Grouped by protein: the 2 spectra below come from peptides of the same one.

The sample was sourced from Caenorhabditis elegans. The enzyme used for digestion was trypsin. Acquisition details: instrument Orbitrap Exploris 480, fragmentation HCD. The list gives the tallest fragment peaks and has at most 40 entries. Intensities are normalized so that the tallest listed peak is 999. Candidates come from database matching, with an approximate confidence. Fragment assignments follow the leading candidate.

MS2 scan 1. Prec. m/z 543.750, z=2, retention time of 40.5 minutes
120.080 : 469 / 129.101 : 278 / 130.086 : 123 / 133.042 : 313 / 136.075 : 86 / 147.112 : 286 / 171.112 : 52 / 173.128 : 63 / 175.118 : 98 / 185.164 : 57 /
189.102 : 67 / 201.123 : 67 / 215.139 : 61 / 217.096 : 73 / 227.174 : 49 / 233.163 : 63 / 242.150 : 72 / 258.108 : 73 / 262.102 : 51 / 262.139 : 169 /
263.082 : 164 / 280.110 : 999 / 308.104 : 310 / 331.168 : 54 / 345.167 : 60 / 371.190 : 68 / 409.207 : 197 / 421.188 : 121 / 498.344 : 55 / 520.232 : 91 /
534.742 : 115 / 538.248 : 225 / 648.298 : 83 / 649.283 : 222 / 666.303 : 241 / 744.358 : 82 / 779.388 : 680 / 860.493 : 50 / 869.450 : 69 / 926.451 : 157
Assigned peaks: a2 = 280.11, y6 = 779.39, imm(F) = 120.08, a1 = 133.04, b2 = 308.10, y1 = 147.11, y1-18 = 129.10, y5 = 666.30, y4 = 538.25, y5-17 = 649.28, y3 = 409.21, y2 = 262.14, y7 = 926.45, y1-17 = 130.09, b3 = 421.19, parent-18^2 = 534.74, y4-18 = 520.23, y5-18 = 648.30, internal QE = 258.11, internal LQ = 242.15, internal LQE = 371.19
Best hit: C(cam)FLQEFDK - very strong

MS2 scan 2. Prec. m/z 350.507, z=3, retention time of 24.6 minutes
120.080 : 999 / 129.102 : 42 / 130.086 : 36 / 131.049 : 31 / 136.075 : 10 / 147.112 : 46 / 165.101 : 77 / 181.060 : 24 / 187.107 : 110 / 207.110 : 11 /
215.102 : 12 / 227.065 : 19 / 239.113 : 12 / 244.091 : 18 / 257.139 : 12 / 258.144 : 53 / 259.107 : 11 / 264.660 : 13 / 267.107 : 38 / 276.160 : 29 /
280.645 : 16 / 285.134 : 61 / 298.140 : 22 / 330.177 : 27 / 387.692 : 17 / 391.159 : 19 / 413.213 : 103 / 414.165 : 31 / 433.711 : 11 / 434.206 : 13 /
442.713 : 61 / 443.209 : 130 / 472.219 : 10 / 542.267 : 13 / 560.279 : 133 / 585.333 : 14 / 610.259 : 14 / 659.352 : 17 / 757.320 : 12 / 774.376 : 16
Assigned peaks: imm(F) = 120.08, y4 = 560.28, y7-17^2 = 443.21, internal DV-28 = 187.11, y3 = 413.21, y7-18^2 = 442.71, internal FH = 285.13, y2-18 = 258.14, y1 = 147.11, y1-18 = 129.10, internal HE = 267.11, y1-17 = 130.09, y2 = 276.16, y5^2 = 330.18, b3 = 391.16, internal QD = 244.09, y5 = 659.35, y6^2 = 387.69, y6 = 774.38, y4^2 = 280.65, y4-18 = 542.27, internal HE-28 = 239.11, internal DV = 215.10, internal FH-28 = 257.14, b6-17 = 757.32, y3^2 = 207.11, b2-17 = 259.11, b4-18 = 472.22
Best hit: FQDVFHEK - very strong

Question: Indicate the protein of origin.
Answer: Poly [ADP-ribose] polymerase 1 (parp-1, Q9N4H4).

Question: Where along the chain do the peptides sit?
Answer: CFLQEFDK (154-161), FQDVFHEK (538-545).

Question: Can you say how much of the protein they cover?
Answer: The peptides include 16 of the 945 residues of the protein (2%).